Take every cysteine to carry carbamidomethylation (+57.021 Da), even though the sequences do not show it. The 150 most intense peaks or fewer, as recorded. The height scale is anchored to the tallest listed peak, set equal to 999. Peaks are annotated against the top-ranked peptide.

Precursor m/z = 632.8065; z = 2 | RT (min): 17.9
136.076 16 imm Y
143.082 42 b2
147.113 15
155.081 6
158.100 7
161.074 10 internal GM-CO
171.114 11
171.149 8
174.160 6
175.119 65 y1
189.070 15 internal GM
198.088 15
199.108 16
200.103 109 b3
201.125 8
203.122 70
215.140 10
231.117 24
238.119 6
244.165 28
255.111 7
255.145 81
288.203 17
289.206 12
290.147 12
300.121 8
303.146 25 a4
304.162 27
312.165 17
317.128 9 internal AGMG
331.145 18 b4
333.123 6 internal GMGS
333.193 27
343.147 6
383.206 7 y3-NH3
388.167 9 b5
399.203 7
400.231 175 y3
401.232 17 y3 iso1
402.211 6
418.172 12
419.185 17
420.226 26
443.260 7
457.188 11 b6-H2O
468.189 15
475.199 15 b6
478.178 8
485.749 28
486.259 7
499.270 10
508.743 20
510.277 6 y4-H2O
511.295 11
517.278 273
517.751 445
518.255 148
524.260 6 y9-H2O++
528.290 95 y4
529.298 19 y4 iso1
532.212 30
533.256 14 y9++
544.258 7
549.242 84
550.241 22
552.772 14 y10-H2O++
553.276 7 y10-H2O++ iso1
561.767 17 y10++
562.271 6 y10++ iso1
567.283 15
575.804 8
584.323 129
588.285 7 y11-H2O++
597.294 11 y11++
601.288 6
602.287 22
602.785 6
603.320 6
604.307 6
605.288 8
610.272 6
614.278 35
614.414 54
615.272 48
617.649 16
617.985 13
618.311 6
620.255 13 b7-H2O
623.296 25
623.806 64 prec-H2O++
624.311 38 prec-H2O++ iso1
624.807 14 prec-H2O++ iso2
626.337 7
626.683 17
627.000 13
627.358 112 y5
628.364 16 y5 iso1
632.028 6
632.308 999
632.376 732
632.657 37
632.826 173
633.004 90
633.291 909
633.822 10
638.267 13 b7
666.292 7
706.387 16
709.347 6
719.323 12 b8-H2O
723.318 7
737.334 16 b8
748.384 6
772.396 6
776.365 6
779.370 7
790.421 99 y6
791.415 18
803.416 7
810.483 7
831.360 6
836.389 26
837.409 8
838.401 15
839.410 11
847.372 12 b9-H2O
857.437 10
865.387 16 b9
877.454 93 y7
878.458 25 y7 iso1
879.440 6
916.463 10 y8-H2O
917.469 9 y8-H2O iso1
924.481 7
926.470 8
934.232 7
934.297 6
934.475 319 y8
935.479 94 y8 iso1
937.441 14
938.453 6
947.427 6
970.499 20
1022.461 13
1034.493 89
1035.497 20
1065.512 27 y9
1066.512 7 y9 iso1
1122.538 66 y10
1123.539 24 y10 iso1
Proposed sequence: AAGMGSYVQPQR (99%)
Chemical formula: C53H85N17O17S | Monoisotopic mass: 1263.6030 Da | Error: -3.6 ppm | Matched intensity: 26% | Cleavages seen: 10 of 11 | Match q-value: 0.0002 | Precursor neutral mass: 1263.598 Da | Stretches of unproven order: P10-Q11

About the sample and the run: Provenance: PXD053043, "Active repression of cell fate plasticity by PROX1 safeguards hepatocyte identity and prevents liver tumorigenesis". Species of origin: Mus musculus. Sample conditions: strain: C57BL/6N; extract: nuclear lysate immunoprecipitation. Proteins were cut into peptides with trypsin. Instrument: Orbitrap Exploris 480 (fragmentation by HCD).